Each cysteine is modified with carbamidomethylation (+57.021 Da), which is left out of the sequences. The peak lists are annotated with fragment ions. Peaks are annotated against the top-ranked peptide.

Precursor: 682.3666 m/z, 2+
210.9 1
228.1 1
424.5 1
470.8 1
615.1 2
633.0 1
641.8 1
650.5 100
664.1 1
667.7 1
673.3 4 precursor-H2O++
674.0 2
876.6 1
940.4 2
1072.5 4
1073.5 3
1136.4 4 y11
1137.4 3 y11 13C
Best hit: ARPVPPPAM[Oxidation]NAAR
Certainty: 60%

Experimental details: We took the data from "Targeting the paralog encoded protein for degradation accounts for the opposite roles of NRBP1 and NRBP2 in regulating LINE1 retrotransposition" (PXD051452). Species of origin: Homo sapiens. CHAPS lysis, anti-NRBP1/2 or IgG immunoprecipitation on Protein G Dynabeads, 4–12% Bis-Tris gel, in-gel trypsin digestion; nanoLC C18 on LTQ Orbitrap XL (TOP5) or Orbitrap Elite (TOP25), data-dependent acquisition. Conditions of this sample: strain: MCF-7; material: cells; extract: immunoprecipitate, in-gel trypsin digest. Cleaved with trypsin. Fragments were measured at unit resolution, so match them within 0.5 m/z.